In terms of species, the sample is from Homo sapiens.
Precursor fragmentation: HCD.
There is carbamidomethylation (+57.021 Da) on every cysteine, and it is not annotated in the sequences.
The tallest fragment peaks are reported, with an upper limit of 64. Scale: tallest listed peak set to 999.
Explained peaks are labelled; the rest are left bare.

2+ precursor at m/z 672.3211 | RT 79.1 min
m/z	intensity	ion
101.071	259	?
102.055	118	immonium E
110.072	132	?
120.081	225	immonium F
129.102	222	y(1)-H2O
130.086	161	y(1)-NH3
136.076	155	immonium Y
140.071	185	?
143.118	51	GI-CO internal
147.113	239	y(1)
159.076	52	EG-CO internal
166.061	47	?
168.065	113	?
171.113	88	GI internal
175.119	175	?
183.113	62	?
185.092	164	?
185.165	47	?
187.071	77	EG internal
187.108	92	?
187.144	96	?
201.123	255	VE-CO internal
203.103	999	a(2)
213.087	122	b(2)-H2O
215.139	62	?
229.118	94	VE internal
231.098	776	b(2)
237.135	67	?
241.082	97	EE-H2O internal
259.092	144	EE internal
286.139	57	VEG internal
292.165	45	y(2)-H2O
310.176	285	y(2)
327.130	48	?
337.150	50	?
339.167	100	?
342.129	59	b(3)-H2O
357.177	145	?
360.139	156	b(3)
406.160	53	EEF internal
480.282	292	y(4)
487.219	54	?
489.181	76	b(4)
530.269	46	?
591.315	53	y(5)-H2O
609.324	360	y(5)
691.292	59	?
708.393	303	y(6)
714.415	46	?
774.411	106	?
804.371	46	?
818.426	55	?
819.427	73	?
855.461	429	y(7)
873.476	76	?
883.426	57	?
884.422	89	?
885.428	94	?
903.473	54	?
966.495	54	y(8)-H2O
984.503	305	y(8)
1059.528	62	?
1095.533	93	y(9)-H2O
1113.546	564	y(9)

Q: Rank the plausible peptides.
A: TEEEFVEGIYK
ID confidence: firm, 99%
Other contenders: n/a

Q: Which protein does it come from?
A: Transthyretin (TTR, P02766), residues 80 to 90.

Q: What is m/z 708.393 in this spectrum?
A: The ion y(6) gives the peak at m/z 708.393; it corresponds to the last 6 residues (VEGIYK), charge 1+.